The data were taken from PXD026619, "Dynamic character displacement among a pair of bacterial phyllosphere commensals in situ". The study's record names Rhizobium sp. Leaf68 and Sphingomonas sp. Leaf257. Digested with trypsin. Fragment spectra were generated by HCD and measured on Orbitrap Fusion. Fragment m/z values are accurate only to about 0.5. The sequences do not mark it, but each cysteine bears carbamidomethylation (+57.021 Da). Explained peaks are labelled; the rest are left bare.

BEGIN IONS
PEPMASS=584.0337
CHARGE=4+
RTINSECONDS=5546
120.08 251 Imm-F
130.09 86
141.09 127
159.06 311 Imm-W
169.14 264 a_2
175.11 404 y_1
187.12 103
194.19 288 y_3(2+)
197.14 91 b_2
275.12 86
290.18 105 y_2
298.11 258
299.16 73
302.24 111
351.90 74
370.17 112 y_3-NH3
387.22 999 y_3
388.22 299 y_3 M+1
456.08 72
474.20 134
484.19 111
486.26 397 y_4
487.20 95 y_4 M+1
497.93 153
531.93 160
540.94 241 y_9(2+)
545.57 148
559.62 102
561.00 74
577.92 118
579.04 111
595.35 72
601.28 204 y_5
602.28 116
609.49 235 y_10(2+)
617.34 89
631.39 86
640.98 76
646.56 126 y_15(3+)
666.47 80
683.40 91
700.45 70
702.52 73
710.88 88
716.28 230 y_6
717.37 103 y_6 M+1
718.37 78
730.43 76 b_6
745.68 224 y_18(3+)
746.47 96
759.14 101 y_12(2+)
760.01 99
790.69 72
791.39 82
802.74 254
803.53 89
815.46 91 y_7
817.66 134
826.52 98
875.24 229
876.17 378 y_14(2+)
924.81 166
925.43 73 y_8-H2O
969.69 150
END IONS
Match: VPAEWFSWLHHQVDDVPDR (99%)
Molecular formula: C108H149N29O30 | Calculated monoisotopic mass: 2332.1025 Da | Explained intensity: 56% | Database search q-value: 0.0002